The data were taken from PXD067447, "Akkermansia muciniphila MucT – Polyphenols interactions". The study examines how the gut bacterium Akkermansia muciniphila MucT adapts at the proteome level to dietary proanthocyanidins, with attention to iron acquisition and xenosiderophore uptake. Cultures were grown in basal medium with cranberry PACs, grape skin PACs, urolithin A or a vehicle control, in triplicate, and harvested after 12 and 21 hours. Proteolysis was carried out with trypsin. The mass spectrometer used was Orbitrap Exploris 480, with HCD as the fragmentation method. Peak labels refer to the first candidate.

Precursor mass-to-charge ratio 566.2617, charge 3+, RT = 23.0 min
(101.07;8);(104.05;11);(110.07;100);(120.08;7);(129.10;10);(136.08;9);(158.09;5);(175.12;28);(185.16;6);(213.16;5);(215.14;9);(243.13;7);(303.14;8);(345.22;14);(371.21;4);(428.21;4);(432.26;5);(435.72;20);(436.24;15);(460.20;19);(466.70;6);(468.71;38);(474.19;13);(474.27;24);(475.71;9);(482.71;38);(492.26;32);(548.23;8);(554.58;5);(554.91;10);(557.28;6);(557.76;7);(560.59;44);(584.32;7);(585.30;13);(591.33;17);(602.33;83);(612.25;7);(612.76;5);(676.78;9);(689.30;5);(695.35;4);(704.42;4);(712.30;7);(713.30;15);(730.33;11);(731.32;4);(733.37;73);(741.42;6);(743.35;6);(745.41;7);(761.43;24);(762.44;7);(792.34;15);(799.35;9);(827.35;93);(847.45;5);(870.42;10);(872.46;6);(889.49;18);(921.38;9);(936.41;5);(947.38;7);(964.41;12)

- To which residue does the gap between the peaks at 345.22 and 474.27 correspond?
  Measured gap 129.05 versus residue mass 129.04: a match to glutamate (E).

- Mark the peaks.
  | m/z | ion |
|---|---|
| 101.07 | Q immonium |
| 104.05 | M immonium |
| 110.07 | H immonium |
| 120.08 | F immonium |
| 136.08 | Y immonium |
| 158.09 | y(1)-NH3 |
| 175.12 | y(1) |
| 303.14 | b(2)-NH3 |
| 345.22 | y(3) |
| 435.72 | y(7)++ |
| 474.19 | b(7)-NH3++ |
| 474.27 | y(4) |
| 482.71 | b(7)++ |
| 548.23 | b(8)++ |
| 557.76 | y(9)-NH3++ |
| 560.59 | prec-NH3+++ |
| 584.32 | y(5)-H2O |
| 585.30 | y(5)-NH3 |
| 602.33 | y(5) |
| 676.78 | b(10)++ |
| 689.30 | y(11)++ |
| 712.30 | b(11)++ |
| 713.30 | b(5) |
| 733.37 | y(6) |
| 799.35 | a(6) |
| 827.35 | b(6) |
| 870.42 | y(7) |
| 936.41 | a(7) |
| 947.38 | b(7)-NH3 |
| 964.41 | b(7) |

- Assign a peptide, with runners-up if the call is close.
  YRMDFNHMQEAVR [0.99]
Likely also present: LEQGIVPGYR, 2+, precursor 566.31. Ions: b(2) 243.13, b(4) 428.21, y(4) 492.26, y(5) 591.33, y(7) 761.43, y(8) 889.49